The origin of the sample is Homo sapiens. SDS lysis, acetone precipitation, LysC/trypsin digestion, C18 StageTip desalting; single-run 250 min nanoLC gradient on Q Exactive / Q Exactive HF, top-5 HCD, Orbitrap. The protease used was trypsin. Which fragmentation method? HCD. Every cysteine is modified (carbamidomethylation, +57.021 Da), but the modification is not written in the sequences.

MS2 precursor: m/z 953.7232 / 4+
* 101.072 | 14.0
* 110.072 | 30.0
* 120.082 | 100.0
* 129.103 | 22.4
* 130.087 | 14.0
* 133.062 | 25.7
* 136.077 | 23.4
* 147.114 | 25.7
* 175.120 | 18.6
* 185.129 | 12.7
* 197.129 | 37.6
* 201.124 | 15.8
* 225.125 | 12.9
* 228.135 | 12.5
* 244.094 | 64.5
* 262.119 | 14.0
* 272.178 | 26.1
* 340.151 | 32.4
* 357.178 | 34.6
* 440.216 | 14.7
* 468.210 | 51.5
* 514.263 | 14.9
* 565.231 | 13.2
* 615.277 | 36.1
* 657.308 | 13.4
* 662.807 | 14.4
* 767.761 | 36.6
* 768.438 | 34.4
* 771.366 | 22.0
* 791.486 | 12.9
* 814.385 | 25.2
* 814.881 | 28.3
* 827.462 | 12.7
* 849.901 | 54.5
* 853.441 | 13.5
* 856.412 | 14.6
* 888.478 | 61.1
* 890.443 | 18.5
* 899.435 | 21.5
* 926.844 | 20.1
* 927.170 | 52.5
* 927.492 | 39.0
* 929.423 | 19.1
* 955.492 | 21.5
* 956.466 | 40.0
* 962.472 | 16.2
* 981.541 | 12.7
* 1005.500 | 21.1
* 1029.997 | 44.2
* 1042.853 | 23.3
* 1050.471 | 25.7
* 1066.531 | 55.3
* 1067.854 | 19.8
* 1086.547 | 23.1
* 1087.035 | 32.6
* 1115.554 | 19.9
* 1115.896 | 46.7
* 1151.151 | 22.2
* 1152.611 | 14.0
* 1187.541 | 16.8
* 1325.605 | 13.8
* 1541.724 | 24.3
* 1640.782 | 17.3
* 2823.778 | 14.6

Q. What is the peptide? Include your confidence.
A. (-17.03)-QIDQFANEVERLDVLFNVAGFVHHGTVLDCEEK
P(correct): 0.99

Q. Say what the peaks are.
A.
101.072 Q immonium
110.072 H immonium
120.082 F immonium
129.103 y1-H2O
130.087 y1-NH3
147.114 y1
197.129 a2
201.124 internal TV
225.125 b2
228.135 internal VAG
244.094 internal DQ
262.119 internal FN
340.151 b3
357.178 internal IDQ
440.216 a4
468.210 b4
514.263 internal EVER
565.231 y4
615.277 b5
657.308 b11²⁺
662.807 y11²⁺
771.366 b13²⁺
814.385 y14²⁺
814.881 y14²⁺ 13C
849.901 y15²⁺
890.443 y16-H2O²⁺
899.435 y16²⁺
956.466 y17²⁺
1029.997 y18²⁺
1042.853 y27³⁺
1050.471 y9
1066.531 y28³⁺
1086.547 y19²⁺
1115.554 y29³⁺
1115.896 y29³⁺ 13C
1187.541 y10
1541.724 b13
1640.782 b14